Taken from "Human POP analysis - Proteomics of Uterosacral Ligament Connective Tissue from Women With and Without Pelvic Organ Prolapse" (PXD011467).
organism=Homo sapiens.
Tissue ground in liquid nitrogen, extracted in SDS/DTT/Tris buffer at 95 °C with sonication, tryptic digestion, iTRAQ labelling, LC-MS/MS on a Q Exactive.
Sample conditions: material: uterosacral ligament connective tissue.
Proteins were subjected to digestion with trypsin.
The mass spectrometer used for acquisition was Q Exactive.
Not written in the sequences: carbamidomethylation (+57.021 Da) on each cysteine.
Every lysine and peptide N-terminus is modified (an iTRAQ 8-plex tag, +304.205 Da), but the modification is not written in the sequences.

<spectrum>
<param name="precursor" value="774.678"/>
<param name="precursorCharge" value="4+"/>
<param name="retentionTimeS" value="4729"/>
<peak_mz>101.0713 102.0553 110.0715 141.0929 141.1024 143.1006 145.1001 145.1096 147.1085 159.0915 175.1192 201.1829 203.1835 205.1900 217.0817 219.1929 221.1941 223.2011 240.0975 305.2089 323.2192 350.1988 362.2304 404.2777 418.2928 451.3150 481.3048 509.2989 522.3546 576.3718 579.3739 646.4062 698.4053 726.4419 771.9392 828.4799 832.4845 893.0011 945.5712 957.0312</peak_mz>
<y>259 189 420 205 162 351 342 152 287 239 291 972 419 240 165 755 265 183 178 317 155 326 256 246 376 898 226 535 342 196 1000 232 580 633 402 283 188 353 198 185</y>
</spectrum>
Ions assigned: 451.3150 y1, 522.3546 y2, 579.3739 y3, 726.4419 y4, 362.2304 b1, 509.2989 b2, 576.3718 b5++, 698.4053 b7++, 771.9392 b8++, 828.4799 b9++, 893.0011 b10++, 957.0312 b11++, 481.3048 a2, 217.0817 int SE, 101.0713 imm. Q, 102.0553 imm. E, 305.2089 whole tag
Ranked matches:
  GFPIKEDFLEQSEQLFGAK	near certain, 99%
PTMs: only the fixed ones
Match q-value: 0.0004
Protein match: Alpha-2-antiplasmin (SERPINF2, P08697)
Taxon: Homo sapiens
Measured neutral mass: 3094.683 Da
Residues whose order the peaks leave open: P3-K5, E6-D7, S12-L15